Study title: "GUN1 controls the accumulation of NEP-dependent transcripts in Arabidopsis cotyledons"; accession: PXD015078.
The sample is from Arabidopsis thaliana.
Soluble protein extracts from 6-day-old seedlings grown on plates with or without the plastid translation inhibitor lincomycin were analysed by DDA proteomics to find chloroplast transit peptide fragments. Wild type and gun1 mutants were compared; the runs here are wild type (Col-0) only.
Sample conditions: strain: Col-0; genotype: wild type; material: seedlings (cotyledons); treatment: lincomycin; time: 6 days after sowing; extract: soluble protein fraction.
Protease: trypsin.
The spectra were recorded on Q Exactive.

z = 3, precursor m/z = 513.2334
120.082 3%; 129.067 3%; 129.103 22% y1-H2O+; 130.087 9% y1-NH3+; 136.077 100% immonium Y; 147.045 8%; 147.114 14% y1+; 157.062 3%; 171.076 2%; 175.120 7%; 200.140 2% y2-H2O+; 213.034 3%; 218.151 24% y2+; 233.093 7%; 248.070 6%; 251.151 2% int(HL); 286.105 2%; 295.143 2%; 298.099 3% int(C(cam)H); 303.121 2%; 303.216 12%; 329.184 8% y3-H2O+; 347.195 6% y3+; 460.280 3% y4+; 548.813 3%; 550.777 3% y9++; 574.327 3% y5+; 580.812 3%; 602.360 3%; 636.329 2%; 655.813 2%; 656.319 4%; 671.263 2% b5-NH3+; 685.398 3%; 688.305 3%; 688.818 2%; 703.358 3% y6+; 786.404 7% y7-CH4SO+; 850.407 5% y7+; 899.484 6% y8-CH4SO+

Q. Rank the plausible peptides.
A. YNC(cam)HLM(ox)ENIEAK
Match confidence: near certain, 99%

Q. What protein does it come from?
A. Isopentenyl-diphosphate Delta-isomerase II, chloroplastic (IPP2, Q42553), residues 89 to 100; it is shared, with other genes numbering 3.

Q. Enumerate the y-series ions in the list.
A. y1, y2, y3, y4, y5, y6, y7 and y9.